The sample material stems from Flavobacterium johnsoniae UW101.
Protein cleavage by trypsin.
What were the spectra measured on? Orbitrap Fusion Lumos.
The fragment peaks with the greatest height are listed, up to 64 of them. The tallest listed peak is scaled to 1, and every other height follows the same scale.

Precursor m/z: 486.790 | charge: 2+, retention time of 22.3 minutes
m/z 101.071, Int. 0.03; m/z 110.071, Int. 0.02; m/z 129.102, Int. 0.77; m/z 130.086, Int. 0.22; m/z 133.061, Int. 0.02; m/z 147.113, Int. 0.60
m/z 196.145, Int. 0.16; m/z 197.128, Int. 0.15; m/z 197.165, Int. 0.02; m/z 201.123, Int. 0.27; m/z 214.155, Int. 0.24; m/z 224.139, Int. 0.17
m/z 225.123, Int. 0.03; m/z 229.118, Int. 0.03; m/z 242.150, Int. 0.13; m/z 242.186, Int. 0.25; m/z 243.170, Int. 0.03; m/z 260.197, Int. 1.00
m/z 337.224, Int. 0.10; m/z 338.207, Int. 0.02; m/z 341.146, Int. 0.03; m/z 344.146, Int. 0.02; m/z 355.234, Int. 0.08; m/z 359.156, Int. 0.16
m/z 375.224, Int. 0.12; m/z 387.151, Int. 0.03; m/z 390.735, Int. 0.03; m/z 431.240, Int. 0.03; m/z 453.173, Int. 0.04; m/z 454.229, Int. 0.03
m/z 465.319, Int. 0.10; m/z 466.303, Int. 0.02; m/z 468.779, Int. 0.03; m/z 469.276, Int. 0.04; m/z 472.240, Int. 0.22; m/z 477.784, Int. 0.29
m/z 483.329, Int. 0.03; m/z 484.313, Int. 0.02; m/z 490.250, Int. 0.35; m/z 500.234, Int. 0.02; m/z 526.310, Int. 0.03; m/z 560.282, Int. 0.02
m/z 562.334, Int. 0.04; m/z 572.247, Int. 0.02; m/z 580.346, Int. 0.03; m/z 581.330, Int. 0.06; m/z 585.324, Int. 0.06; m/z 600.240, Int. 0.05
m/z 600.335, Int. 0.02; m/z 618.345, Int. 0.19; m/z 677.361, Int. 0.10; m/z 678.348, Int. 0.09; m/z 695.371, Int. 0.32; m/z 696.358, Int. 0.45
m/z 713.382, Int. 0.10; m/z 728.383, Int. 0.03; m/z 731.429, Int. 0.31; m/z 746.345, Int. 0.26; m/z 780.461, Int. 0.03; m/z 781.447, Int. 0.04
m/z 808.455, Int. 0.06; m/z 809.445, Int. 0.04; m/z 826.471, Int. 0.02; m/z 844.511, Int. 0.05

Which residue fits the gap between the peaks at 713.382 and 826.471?
Gap of 113.089 observed, consistent with residue mass 113.084 for leucine or isoleucine (L/I).

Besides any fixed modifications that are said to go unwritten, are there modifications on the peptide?
Yes, it has deamidation on N5.

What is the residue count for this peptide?
Length: 8 residues.

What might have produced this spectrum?
QLLKN[Deamidated]DIK
Confidence: near certain
Not ruled out: -

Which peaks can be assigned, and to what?
ion	m/z
a1	101.071
y1-H2O	129.102
y1-NH3	130.086
y1	147.113
int. DI-CO	201.123
a2	214.155
b2-H2O	224.139
b2-NH3	225.123
int. DI	229.118
b2	242.150
y2-H2O	242.186
y2-NH3	243.170
y2	260.197
b3-H2O	337.224
b3-NH3	338.207
int. N[Deamidated]DI	344.146
b3	355.234
int. KN[Deamidated]D	359.156
y3	375.224
b4-H2O	465.319
b4-NH3	466.303
y4-H2O	472.240
parent-H2O(2+)	477.784
b4	483.329
y4	490.250
b5-H2O	580.346
b5-NH3	581.330
y5-H2O	600.335
y5	618.345
b6-H2O	695.371
b6-NH3	696.358
b6	713.382
y6	731.429
b7-H2O	808.455
b7-NH3	809.445
b7	826.471
y7	844.511

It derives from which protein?
Chitinase ChiA (chiA, A5FB63), residues 1205 to 1212.

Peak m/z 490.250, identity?
The peak at m/z 490.250 is the ion y4, which here means the last 4 residues (NDIK), charge 1+.

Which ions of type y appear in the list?
y1, y2, y3, y4, y5, y6 and y7.

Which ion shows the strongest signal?
Identity of m/z 260.197: y2 - the last 2 residues (IK), charge 1+.